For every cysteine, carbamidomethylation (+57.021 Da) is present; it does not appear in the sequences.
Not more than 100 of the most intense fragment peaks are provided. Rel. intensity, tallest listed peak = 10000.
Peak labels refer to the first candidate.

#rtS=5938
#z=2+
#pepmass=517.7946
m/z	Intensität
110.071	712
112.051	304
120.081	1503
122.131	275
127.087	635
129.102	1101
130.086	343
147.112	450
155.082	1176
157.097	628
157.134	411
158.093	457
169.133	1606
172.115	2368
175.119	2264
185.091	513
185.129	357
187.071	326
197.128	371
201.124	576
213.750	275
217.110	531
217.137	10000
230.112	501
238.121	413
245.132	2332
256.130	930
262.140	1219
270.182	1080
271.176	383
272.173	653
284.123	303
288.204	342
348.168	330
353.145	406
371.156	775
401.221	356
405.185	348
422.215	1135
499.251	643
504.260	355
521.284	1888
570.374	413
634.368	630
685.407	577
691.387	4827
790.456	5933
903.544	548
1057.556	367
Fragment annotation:
* 175.119 = y1
* 422.215 = y3
* 521.284 = y4
* 634.368 = y5
* 691.387 = y6
* 790.456 = y7
* 903.544 = y8
* 245.132 = b2
* 401.221 = b4
* 158.093 = y1-NH3
* 348.168 = y2-NH3
* 405.185 = y3-NH3
* 504.260 = y4-NH3
* 217.137 = a2
* 129.102 = internal VG-CO
* 157.097 = internal VG
* 270.182 = internal IVG
Ranking: {"MIVGLVGW[Trp->Kynurenin]R": "90%"}
Calculated monoisotopic mass: 1033.5743 Da
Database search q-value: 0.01
Source protein: Aspartate-semialdehyde dehydrogenase (asd, Q1LKH8)
Location: 1-9
Protein's organism: Cupriavidus metallidurans

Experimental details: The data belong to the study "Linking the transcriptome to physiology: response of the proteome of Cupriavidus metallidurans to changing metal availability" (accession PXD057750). Source organism: Cupriavidus metallidurans CH34. Recorded for this sample: medium: Tris-buffered mineral salt medium with sodium gluconate. The proteins were cleaved with trypsin. Instrument: Orbitrap Exploris 480; fragmentation: HCD.